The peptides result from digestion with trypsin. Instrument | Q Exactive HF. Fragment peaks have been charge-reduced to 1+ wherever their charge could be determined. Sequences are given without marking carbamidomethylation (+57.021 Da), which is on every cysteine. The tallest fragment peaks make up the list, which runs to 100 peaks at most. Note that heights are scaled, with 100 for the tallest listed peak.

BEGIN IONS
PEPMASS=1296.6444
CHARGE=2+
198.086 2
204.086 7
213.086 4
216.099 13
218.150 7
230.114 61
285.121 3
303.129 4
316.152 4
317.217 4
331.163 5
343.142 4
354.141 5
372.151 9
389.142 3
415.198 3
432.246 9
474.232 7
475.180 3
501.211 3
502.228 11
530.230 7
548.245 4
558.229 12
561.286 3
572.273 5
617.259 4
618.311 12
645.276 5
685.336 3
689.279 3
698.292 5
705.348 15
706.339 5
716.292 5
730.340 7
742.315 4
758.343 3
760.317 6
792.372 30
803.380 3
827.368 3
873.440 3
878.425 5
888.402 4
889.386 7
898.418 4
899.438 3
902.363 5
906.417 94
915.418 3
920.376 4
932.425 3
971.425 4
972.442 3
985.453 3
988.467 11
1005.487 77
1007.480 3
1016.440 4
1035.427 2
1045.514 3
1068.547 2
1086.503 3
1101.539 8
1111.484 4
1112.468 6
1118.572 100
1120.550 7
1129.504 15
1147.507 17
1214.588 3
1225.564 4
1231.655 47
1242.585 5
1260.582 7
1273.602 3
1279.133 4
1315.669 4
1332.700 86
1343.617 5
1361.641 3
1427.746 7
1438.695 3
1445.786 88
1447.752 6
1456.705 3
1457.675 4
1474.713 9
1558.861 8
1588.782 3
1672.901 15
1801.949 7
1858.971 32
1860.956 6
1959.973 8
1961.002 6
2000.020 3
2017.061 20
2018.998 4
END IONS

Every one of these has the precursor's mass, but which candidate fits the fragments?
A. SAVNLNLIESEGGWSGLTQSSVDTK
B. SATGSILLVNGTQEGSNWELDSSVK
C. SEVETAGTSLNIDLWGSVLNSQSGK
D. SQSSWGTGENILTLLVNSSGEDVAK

D
The number of matched b and y ions is 0 for A, 0 for B, 1 for C and 25 for D.

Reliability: 99%
Peak identities: 198.086 [b2-H2O]; 216.099 [b2]; 218.150 [y2]; 285.121 [b3-H2O]; 303.129 [b3]; 317.217 [y3]; 372.151 [b4-H2O]; 432.246 [y4]; 558.229 [b5-H2O]; 561.286 [y5]; 618.311 [y6]; 705.348 [y7]; 716.292 [b7-H2O]; 792.372 [y8]; 888.402 [y9-H2O]; 889.386 [y9-NH3]; 902.363 [b9-H2O]; 906.417 [y9]; 920.376 [b9]; 988.467 [y10-NH3]; 1005.487 [y10]; 1101.539 [y11-NH3]; 1118.572 [y11]; 1129.504 [b11-H2O]; 1147.507 [b11]; 1231.655 [y12]; 1242.585 [b12-H2O]; 1260.582 [b12]; 1315.669 [y13-NH3]; 1332.700 [y13]; 1343.617 [b13-H2O]; 1361.641 [b13]; 1427.746 [y14-H2O]; 1445.786 [y14]; 1456.705 [b14-H2O]; 1457.675 [b14-NH3]; 1474.713 [b14]; 1558.861 [y15]; 1672.901 [y16]; 1801.949 [y17]; 1858.971 [y18]; 2000.020 [y20-NH3]; 2017.061 [y20]